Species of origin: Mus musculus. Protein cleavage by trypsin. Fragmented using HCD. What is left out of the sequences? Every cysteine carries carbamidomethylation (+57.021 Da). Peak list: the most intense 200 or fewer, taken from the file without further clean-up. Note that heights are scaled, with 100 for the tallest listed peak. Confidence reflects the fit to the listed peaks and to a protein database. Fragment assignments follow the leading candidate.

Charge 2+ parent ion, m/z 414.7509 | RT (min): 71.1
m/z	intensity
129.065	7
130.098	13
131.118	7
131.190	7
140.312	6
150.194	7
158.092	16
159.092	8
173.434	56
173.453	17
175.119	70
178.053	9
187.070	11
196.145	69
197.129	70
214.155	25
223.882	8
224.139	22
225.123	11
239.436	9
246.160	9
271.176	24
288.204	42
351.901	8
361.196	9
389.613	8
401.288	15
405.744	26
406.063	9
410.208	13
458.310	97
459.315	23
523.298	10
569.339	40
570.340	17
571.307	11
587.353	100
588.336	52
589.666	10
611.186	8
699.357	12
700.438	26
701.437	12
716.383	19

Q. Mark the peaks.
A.
175.12: y1 +R
288.20: y2 +L
401.29: y3 +I
458.31: y4 +G
587.35: y5 +E
700.44: y6 +L
158.09: y1-NH3
271.18: y2-NH3
569.34: y5-H2O
224.14: b2-H2O
225.12: b2-NH3
410.21: b4-H2O
214.16: a2
405.74: p-H2O^2
187.07: internal-EG
459.32: y4 13C
570.34: y5-H2O 13C
701.44: y6 13C

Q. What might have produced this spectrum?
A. QLEGILR
Estimated confidence: 99%

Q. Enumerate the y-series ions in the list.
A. y1, y2, y3, y4, y5 and y6.

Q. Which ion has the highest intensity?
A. For m/z 587.353, the assignment is y5: the last 5 residues (EGILR), charge 1+.

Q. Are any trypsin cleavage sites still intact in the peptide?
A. No missed cleavages.

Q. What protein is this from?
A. X-linked retinitis pigmentosa GTPase regulator-interacting protein 1 (Rpgrip1, Q9EPQ2), residues 538 to 544; it is shared, with other genes numbering 1.